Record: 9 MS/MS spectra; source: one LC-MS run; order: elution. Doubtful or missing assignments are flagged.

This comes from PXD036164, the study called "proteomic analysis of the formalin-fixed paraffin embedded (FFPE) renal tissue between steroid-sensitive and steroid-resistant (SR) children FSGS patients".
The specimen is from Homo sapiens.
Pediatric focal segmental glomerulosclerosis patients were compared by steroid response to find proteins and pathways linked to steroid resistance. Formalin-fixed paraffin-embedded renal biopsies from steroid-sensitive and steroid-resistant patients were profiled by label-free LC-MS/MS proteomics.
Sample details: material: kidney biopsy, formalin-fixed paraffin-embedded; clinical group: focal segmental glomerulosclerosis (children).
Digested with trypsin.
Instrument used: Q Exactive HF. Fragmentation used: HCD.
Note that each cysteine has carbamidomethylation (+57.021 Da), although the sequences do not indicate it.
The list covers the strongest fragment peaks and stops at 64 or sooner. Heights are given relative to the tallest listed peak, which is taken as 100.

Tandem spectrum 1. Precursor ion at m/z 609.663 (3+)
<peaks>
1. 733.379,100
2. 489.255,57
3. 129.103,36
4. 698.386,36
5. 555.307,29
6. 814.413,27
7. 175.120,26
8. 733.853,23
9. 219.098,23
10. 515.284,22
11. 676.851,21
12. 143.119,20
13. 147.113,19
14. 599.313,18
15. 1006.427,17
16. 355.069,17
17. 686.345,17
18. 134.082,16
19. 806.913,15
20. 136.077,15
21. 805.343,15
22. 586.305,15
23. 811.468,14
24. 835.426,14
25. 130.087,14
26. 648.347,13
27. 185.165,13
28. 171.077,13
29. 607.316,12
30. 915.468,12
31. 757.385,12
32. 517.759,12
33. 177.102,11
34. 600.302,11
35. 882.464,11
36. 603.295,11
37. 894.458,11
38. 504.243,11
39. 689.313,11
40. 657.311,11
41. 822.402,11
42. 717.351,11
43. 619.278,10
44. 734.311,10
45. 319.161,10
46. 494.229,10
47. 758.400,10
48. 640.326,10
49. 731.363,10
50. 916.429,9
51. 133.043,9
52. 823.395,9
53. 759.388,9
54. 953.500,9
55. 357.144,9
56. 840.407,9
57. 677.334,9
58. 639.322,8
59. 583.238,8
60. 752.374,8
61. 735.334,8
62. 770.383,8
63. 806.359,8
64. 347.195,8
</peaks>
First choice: AAQK[Methyl]ADVLTTGAGNPVGDK (leaning, 65%); alternatively AAQKAD[Methyl]VLTTGAGNPVGDK (doubtful, 20%); alternatively another sequence or form (doubtful, 15%)
Interpreted peaks for the leading candidate:
<peaks>
1. 733.379,100 <?>
2. 489.255,57 <?>
3. 129.103,36 <y1-18>
4. 698.386,36 <b7>
5. 555.307,29 <?>
6. 814.413,27 <y9>
7. 175.120,26 <?>
8. 733.853,23 <?>
9. 219.098,23 <?>
10. 515.284,22 <y5>
11. 676.851,21 <?>
12. 143.119,20 <?>
13. 147.113,19 <y1>
14. 599.313,18 <b6>
15. 1006.427,17 <?>
16. 355.069,17 <?>
17. 686.345,17 <y7>
18. 134.082,16 <?>
19. 806.913,15 <?>
20. 136.077,15 <?>
21. 805.343,15 <?>
22. 586.305,15 <?>
23. 811.468,14 <b8>
24. 835.426,14 <?>
25. 130.087,14 <y1-17>
26. 648.347,13 <?>
27. 185.165,13 <?>
28. 171.077,13 <?>
29. 607.316,12 <?>
30. 915.468,12 <y10>
31. 757.385,12 <y8>
32. 517.759,12 <?>
33. 177.102,11 <?>
34. 600.302,11 <?>
35. 882.464,11 <?>
36. 603.295,11 <?>
37. 894.458,11 <?>
38. 504.243,11 <?>
39. 689.313,11 <?>
40. 657.311,11 <?>
41. 822.402,11 <?>
42. 717.351,11 <?>
43. 619.278,10 <?>
44. 734.311,10 <?>
45. 319.161,10 <y3>
46. 494.229,10 <?>
47. 758.400,10 <?>
48. 640.326,10 <?>
49. 731.363,10 <?>
50. 916.429,9 <?>
51. 133.043,9 <?>
52. 823.395,9 <?>
53. 759.388,9 <?>
54. 953.500,9 <?>
55. 357.144,9 <?>
56. 840.407,9 <?>
57. 677.334,9 <?>
58. 639.322,8 <?>
59. 583.238,8 <?>
60. 752.374,8 <?>
61. 735.334,8 <?>
62. 770.383,8 <?>
63. 806.359,8 <?>
64. 347.195,8 <?>
</peaks>

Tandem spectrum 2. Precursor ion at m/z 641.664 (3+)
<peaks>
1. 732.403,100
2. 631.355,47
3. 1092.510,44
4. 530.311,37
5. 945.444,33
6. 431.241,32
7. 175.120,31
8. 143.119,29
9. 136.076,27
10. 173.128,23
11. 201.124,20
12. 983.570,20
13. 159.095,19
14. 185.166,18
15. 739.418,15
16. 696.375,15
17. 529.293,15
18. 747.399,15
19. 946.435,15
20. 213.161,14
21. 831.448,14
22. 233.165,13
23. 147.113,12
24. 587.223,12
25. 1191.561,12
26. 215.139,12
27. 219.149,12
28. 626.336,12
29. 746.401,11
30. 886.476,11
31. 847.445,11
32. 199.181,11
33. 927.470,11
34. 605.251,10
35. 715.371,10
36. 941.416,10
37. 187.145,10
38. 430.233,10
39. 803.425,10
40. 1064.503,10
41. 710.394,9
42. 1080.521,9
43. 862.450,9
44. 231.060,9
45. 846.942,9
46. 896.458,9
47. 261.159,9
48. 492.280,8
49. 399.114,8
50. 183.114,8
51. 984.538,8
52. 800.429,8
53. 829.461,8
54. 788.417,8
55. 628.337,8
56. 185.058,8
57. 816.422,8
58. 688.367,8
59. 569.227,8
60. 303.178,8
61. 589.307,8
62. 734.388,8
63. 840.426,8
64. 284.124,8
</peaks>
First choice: DDSWLK[Methyl]GEFVTTVQQR (tentative, 60%); alternatively DDSWLKGE[Methyl]FVTTVQQR (doubtful, 25%); alternatively another sequence or form (doubtful, 15%)
Interpreted peaks for the leading candidate:
<peaks>
1. 732.403,100 <y6>
2. 631.355,47 <y5>
3. 1092.510,44 <b9>
4. 530.311,37 <y4>
5. 945.444,33 <b8>
6. 431.241,32 <y3>
7. 175.120,31 <y1>
8. 143.119,29 <?>
9. 136.076,27 <?>
10. 173.128,23 <?>
11. 201.124,20 <?>
12. 983.570,20 <?>
13. 159.095,19 <?>
14. 185.166,18 <?>
15. 739.418,15 <?>
16. 696.375,15 <?>
17. 529.293,15 <?>
18. 747.399,15 <?>
19. 946.435,15 <?>
20. 213.161,14 <?>
21. 831.448,14 <?>
22. 233.165,13 <?>
23. 147.113,12 <?>
24. 587.223,12 <?>
25. 1191.561,12 <b10>
26. 215.139,12 <?>
27. 219.149,12 <?>
28. 626.336,12 <?>
29. 746.401,11 <?>
30. 886.476,11 <?>
31. 847.445,11 <y14(2+)+i>
32. 199.181,11 <?>
33. 927.470,11 <?>
34. 605.251,10 <?>
35. 715.371,10 <y6-17>
36. 941.416,10 <?>
37. 187.145,10 <?>
38. 430.233,10 <internal TTVQ>
39. 803.425,10 <?>
40. 1064.503,10 <a9>
41. 710.394,9 <y12(2+)>
42. 1080.521,9 <?>
43. 862.450,9 <?>
44. 231.060,9 <b2>
45. 846.942,9 <y14(2+)>
46. 896.458,9 <?>
47. 261.159,9 <?>
48. 492.280,8 <?>
49. 399.114,8 <?>
50. 183.114,8 <?>
51. 984.538,8 <?>
52. 800.429,8 <?>
53. 829.461,8 <?>
54. 788.417,8 <?>
55. 628.337,8 <?>
56. 185.058,8 <?>
57. 816.422,8 <?>
58. 688.367,8 <?>
59. 569.227,8 <?>
60. 303.178,8 <y2>
61. 589.307,8 <?>
62. 734.388,8 <?>
63. 840.426,8 <?>
64. 284.124,8 <?>
</peaks>

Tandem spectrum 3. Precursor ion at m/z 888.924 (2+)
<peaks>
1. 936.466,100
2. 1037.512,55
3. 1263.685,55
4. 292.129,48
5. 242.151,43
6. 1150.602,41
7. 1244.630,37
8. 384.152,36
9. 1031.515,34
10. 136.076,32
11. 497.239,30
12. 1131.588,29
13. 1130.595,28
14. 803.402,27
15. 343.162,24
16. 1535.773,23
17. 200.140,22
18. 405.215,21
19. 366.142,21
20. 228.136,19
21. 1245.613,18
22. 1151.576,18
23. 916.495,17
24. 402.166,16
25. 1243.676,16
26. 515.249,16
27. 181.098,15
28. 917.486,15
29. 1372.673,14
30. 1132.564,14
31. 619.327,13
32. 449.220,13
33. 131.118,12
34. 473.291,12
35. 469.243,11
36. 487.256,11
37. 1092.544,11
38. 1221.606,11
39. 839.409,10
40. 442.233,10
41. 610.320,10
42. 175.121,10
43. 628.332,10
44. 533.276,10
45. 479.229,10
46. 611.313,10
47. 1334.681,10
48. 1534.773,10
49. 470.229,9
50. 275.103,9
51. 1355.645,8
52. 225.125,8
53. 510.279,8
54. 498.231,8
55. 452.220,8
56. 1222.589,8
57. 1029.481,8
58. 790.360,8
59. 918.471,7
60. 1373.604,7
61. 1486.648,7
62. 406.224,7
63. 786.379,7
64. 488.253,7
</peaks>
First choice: no reliable match

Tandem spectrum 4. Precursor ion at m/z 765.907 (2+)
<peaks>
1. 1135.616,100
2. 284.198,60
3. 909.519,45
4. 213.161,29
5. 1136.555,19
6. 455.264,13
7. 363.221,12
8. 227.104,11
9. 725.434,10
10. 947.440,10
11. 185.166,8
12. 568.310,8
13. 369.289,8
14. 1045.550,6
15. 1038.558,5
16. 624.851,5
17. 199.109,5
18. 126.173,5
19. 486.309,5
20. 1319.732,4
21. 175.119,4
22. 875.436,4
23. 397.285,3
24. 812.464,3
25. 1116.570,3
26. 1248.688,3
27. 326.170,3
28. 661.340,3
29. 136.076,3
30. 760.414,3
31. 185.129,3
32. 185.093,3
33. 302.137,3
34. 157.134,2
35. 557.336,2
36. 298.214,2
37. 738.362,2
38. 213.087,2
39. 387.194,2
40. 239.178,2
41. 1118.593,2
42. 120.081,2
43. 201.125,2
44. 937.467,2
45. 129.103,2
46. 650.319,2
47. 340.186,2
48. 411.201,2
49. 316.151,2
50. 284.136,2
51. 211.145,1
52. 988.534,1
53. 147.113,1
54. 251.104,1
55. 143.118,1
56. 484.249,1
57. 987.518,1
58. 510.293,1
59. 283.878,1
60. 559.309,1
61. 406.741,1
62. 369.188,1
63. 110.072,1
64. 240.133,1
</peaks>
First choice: VSDLAGLDVGWK[Formyl]SR (tentative, 40%); alternatively another sequence or form (tentative, 60%)
Interpreted peaks:
<peaks>
1. 1135.616,100 <?>
2. 284.198,60 <?>
3. 909.519,45 <?>
4. 213.161,29 <?>
5. 1136.555,19 <?>
6. 455.264,13 <?>
7. 363.221,12 <?>
8. 227.104,11 <?>
9. 725.434,10 <?>
10. 947.440,10 <?>
11. 185.166,8 <?>
12. 568.310,8 <?>
13. 369.289,8 <?>
14. 1045.550,6 <y9>
15. 1038.558,5 <?>
16. 624.851,5 <?>
17. 199.109,5 <?>
18. 126.173,5 <?>
19. 486.309,5 <?>
20. 1319.732,4 <?>
21. 175.119,4 <y1>
22. 875.436,4 <y7>
23. 397.285,3 <?>
24. 812.464,3 <?>
25. 1116.570,3 <y10>
26. 1248.688,3 <?>
27. 326.170,3 <?>
28. 661.340,3 <y5>
29. 136.076,3 <?>
30. 760.414,3 <y6>
31. 185.129,3 <?>
32. 185.093,3 <?>
33. 302.137,3 <b3>
34. 157.134,2 <?>
35. 557.336,2 <?>
36. 298.214,2 <?>
37. 738.362,2 <?>
38. 213.087,2 <?>
39. 387.194,2 <?>
40. 239.178,2 <?>
41. 1118.593,2 <?>
42. 120.081,2 <?>
43. 201.125,2 <?>
44. 937.467,2 <?>
45. 129.103,2 <?>
46. 650.319,2 <?>
47. 340.186,2 <?>
48. 411.201,2 <?>
49. 316.151,2 <?>
50. 284.136,2 <?>
51. 211.145,1 <?>
52. 988.534,1 <y8>
53. 147.113,1 <?>
54. 251.104,1 <?>
55. 143.118,1 <?>
56. 484.249,1 <?>
57. 987.518,1 <?>
58. 510.293,1 <?>
59. 283.878,1 <?>
60. 559.309,1 <?>
61. 406.741,1 <?>
62. 369.188,1 <?>
63. 110.072,1 <?>
64. 240.133,1 <?>
</peaks>

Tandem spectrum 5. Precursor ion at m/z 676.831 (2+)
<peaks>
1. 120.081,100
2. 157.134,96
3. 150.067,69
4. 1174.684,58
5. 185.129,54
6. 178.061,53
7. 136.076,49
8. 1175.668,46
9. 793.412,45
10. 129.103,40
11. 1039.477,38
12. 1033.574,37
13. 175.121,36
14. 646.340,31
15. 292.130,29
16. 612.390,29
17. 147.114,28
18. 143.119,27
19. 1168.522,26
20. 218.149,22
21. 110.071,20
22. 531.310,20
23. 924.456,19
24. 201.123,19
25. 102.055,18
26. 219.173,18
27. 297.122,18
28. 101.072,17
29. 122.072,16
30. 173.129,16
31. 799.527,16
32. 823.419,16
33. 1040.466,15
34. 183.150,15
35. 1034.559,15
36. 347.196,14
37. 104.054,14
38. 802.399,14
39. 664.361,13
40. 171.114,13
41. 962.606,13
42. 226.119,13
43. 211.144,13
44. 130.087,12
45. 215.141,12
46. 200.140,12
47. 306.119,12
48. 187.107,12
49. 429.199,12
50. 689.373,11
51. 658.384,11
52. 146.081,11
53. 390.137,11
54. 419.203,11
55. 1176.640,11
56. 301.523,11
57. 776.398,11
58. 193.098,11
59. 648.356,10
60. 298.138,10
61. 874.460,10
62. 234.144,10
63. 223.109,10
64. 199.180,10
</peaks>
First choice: not identified

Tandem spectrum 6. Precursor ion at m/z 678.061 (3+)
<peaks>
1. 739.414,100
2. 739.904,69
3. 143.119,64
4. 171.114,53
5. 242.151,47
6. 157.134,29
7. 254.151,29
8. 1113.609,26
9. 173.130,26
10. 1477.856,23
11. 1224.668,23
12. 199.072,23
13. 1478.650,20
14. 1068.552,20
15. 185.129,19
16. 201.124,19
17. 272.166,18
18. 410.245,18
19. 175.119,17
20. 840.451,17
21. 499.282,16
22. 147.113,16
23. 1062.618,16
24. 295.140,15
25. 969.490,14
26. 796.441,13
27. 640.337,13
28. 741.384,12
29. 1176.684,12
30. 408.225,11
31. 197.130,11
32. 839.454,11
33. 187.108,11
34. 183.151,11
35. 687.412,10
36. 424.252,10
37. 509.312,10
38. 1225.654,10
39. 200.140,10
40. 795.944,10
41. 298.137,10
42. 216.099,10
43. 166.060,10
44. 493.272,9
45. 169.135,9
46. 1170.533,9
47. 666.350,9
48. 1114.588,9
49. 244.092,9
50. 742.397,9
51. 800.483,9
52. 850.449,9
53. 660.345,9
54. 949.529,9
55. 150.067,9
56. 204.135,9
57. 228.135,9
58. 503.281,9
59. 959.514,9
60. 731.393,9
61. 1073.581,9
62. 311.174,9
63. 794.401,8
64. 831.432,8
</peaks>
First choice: AVAISLPK[Formyl]GVVEVTHDLQK (fairly confident, 90%)
Interpreted peaks:
<peaks>
1. 739.414,100 <y13(2+)>
2. 739.904,69 <?>
3. 143.119,64 <a2>
4. 171.114,53 <b2>
5. 242.151,47 <b3>
6. 157.134,29 <?>
7. 254.151,29 <?>
8. 1113.609,26 <?>
9. 173.130,26 <?>
10. 1477.856,23 <?>
11. 1224.668,23 <y11>
12. 199.072,23 <?>
13. 1478.650,20 <?>
14. 1068.552,20 <y9>
15. 185.129,19 <?>
16. 201.124,19 <?>
17. 272.166,18 <?>
18. 410.245,18 <?>
19. 175.119,17 <?>
20. 840.451,17 <y7>
21. 499.282,16 <?>
22. 147.113,16 <y1>
23. 1062.618,16 <?>
24. 295.140,15 <?>
25. 969.490,14 <y8>
26. 796.441,13 <y14(2+)+i>
27. 640.337,13 <y5>
28. 741.384,12 <y6>
29. 1176.684,12 <?>
30. 408.225,11 <?>
31. 197.130,11 <?>
32. 839.454,11 <y15(2+)>
33. 187.108,11 <?>
34. 183.151,11 <?>
35. 687.412,10 <?>
36. 424.252,10 <b5-18>
37. 509.312,10 <?>
38. 1225.654,10 <?>
39. 200.140,10 <?>
40. 795.944,10 <y14(2+)>
41. 298.137,10 <?>
42. 216.099,10 <?>
43. 166.060,10 <?>
44. 493.272,9 <?>
45. 169.135,9 <?>
46. 1170.533,9 <?>
47. 666.350,9 <?>
48. 1114.588,9 <?>
49. 244.092,9 <?>
50. 742.397,9 <?>
51. 800.483,9 <?>
52. 850.449,9 <?>
53. 660.345,9 <?>
54. 949.529,9 <?>
55. 150.067,9 <?>
56. 204.135,9 <?>
57. 228.135,9 <?>
58. 503.281,9 <y4>
59. 959.514,9 <?>
60. 731.393,9 <?>
61. 1073.581,9 <?>
62. 311.174,9 <?>
63. 794.401,8 <?>
64. 831.432,8 <?>
</peaks>

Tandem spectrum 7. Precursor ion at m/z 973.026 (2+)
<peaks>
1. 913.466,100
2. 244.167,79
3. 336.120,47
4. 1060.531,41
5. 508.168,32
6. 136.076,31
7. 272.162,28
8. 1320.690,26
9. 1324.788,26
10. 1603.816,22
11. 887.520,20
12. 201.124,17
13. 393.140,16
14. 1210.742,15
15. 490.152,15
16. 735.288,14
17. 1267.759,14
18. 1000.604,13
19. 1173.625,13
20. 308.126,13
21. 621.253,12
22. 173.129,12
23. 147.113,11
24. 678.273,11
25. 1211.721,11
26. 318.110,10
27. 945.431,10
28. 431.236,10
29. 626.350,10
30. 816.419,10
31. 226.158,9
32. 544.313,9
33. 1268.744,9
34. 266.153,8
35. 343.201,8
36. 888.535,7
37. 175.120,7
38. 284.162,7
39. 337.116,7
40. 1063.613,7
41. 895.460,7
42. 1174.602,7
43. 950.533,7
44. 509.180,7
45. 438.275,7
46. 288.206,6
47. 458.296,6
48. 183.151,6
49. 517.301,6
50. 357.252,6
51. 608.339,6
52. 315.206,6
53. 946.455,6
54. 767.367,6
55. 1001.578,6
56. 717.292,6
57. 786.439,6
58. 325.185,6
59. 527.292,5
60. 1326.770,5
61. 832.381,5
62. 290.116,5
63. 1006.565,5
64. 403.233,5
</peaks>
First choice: [Formyl]-GSYGDLGGPIITTQVTIPK (fairly confident, 90%)
Interpreted peaks:
<peaks>
1. 913.466,100 <?>
2. 244.167,79 <y2>
3. 336.120,47 <b3>
4. 1060.531,41 <?>
5. 508.168,32 <b5>
6. 136.076,31 <Y immonium>
7. 272.162,28 <?>
8. 1320.690,26 <?>
9. 1324.788,26 <y13>
10. 1603.816,22 <?>
11. 887.520,20 <y8>
12. 201.124,17 <internal VT>
13. 393.140,16 <b4>
14. 1210.742,15 <y11>
15. 490.152,15 <b5-18>
16. 735.288,14 <b8>
17. 1267.759,14 <y12>
18. 1000.604,13 <y9>
19. 1173.625,13 <?>
20. 308.126,13 <a3>
21. 621.253,12 <b6>
22. 173.129,12 <internal VT-28>
23. 147.113,11 <y1>
24. 678.273,11 <b7>
25. 1211.721,11 <?>
26. 318.110,10 <b3-18>
27. 945.431,10 <b10>
28. 431.236,10 <?>
29. 626.350,10 <?>
30. 816.419,10 <?>
31. 226.158,9 <?>
32. 544.313,9 <?>
33. 1268.744,9 <?>
34. 266.153,8 <?>
35. 343.201,8 <?>
36. 888.535,7 <?>
37. 175.120,7 <?>
38. 284.162,7 <?>
39. 337.116,7 <?>
40. 1063.613,7 <?>
41. 895.460,7 <?>
42. 1174.602,7 <?>
43. 950.533,7 <?>
44. 509.180,7 <?>
45. 438.275,7 <?>
46. 288.206,6 <?>
47. 458.296,6 <y4>
48. 183.151,6 <?>
49. 517.301,6 <?>
50. 357.252,6 <y3>
51. 608.339,6 <?>
52. 315.206,6 <?>
53. 946.455,6 <?>
54. 767.367,6 <?>
55. 1001.578,6 <?>
56. 717.292,6 <b8-18>
57. 786.439,6 <?>
58. 325.185,6 <internal LGGP>
59. 527.292,5 <?>
60. 1326.770,5 <?>
61. 832.381,5 <?>
62. 290.116,5 <?>
63. 1006.565,5 <?>
64. 403.233,5 <?>
</peaks>

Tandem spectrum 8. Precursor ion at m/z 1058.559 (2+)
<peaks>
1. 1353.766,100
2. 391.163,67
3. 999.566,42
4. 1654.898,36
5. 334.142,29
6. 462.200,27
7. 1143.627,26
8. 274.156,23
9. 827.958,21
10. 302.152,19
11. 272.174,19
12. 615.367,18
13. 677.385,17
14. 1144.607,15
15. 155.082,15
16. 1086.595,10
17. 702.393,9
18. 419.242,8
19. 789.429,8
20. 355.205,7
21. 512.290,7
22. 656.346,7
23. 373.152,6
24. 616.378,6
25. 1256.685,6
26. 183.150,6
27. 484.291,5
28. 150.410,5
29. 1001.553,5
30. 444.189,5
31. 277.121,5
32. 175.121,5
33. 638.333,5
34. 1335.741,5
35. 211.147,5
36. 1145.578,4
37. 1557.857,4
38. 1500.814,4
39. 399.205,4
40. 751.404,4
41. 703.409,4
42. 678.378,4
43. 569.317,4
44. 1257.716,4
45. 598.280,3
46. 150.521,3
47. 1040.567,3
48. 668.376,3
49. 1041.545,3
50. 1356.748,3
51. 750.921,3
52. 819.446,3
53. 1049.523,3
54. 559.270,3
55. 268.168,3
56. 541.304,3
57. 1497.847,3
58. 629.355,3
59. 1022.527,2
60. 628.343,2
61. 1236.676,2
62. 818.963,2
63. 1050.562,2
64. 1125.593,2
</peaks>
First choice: [Formyl]-TFGGAPGFPLGSPLSSPVFPR (fairly confident, 85%); alternatively another sequence or form (doubtful, 15%)
Interpreted peaks:
<peaks>
1. 1353.766,100 <y13>
2. 391.163,67 <b4>
3. 999.566,42 <y9>
4. 1654.898,36 <y16>
5. 334.142,29 <b3>
6. 462.200,27 <b5>
7. 1143.627,26 <y11>
8. 274.156,23 <?>
9. 827.958,21 <y16(2+)>
10. 302.152,19 <internal PGF>
11. 272.174,19 <y2>
12. 615.367,18 <y5>
13. 677.385,17 <y13(2+)>
14. 1144.607,15 <?>
15. 155.082,15 <internal PG>
16. 1086.595,10 <y10>
17. 702.393,9 <y6>
18. 419.242,8 <y3>
19. 789.429,8 <y7>
20. 355.205,7 <?>
21. 512.290,7 <internal PGFPL>
22. 656.346,7 <?>
23. 373.152,6 <b4-18>
24. 616.378,6 <?>
25. 1256.685,6 <y12>
26. 183.150,6 <internal PL-28>
27. 484.291,5 <?>
28. 150.410,5 <?>
29. 1001.553,5 <?>
30. 444.189,5 <b5-18>
31. 277.121,5 <b2>
32. 175.121,5 <y1>
33. 638.333,5 <?>
34. 1335.741,5 <y13-18>
35. 211.147,5 <internal PL>
36. 1145.578,4 <?>
37. 1557.857,4 <y15>
38. 1500.814,4 <y14>
39. 399.205,4 <internal PGFP>
40. 751.404,4 <?>
41. 703.409,4 <?>
42. 678.378,4 <?>
43. 569.317,4 <?>
44. 1257.716,4 <?>
45. 598.280,3 <?>
46. 150.521,3 <?>
47. 1040.567,3 <?>
48. 668.376,3 <y13-18(2+)>
49. 1041.545,3 <?>
50. 1356.748,3 <?>
51. 750.921,3 <y14(2+)>
52. 819.446,3 <y16-17(2+)>
53. 1049.523,3 <?>
54. 559.270,3 <?>
55. 268.168,3 <internal PLG>
56. 541.304,3 <?>
57. 1497.847,3 <?>
58. 629.355,3 <?>
59. 1022.527,2 <?>
60. 628.343,2 <?>
61. 1236.676,2 <?>
62. 818.963,2 <y16-18(2+)>
63. 1050.562,2 <?>
64. 1125.593,2 <y11-18>
</peaks>

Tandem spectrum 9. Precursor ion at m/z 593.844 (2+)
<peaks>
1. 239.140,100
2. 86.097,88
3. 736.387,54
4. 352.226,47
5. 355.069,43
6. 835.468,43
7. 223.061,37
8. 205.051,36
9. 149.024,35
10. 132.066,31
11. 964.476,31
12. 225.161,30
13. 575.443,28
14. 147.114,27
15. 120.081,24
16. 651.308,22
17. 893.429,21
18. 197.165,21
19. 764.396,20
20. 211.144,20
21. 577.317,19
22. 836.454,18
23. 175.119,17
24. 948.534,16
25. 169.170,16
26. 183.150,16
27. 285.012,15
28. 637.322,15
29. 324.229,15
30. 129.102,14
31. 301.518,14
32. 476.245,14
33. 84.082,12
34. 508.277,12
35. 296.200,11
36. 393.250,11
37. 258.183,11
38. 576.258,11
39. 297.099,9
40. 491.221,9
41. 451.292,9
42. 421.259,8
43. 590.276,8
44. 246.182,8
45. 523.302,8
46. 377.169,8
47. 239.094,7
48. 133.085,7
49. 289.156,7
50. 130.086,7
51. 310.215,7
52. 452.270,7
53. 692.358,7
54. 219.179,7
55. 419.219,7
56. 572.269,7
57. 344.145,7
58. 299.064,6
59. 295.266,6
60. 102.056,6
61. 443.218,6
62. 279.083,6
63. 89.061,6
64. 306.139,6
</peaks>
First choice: [Formyl]-LPLVVEDFVK (fairly confident, 85%); alternatively another sequence or form (doubtful, 15%)
Interpreted peaks:
<peaks>
1. 239.140,100 <b2>
2. 86.097,88 <L/I immonium>
3. 736.387,54 <y6>
4. 352.226,47 <b3>
5. 355.069,43 <?>
6. 835.468,43 <y7>
7. 223.061,37 <?>
8. 205.051,36 <?>
9. 149.024,35 <?>
10. 132.066,31 <?>
11. 964.476,31 <?>
12. 225.161,30 <?>
13. 575.443,28 <?>
14. 147.114,27 <y1>
15. 120.081,24 <F immonium>
16. 651.308,22 <?>
17. 893.429,21 <?>
18. 197.165,21 <?>
19. 764.396,20 <?>
20. 211.144,20 <a2>
21. 577.317,19 <?>
22. 836.454,18 <?>
23. 175.119,17 <?>
24. 948.534,16 <y8>
25. 169.170,16 <?>
26. 183.150,16 <?>
27. 285.012,15 <?>
28. 637.322,15 <y5>
29. 324.229,15 <a3>
30. 129.102,14 <y1-18>
31. 301.518,14 <?>
32. 476.245,14 <?>
33. 84.082,12 <K-17 immonium>
34. 508.277,12 <y4>
35. 296.200,11 <?>
36. 393.250,11 <y3>
37. 258.183,11 <?>
38. 576.258,11 <?>
39. 297.099,9 <?>
40. 491.221,9 <?>
41. 451.292,9 <b4>
42. 421.259,8 <?>
43. 590.276,8 <?>
44. 246.182,8 <y2>
45. 523.302,8 <y9(2+)>
46. 377.169,8 <?>
47. 239.094,7 <?>
48. 133.085,7 <?>
49. 289.156,7 <?>
50. 130.086,7 <y1-17>
51. 310.215,7 <internal PLV>
52. 452.270,7 <?>
53. 692.358,7 <?>
54. 219.179,7 <?>
55. 419.219,7 <?>
56. 572.269,7 <?>
57. 344.145,7 <internal VED>
58. 299.064,6 <?>
59. 295.266,6 <?>
60. 102.056,6 <E immonium>
61. 443.218,6 <internal VVED>
62. 279.083,6 <?>
63. 89.061,6 <?>
64. 306.139,6 <?>
</peaks>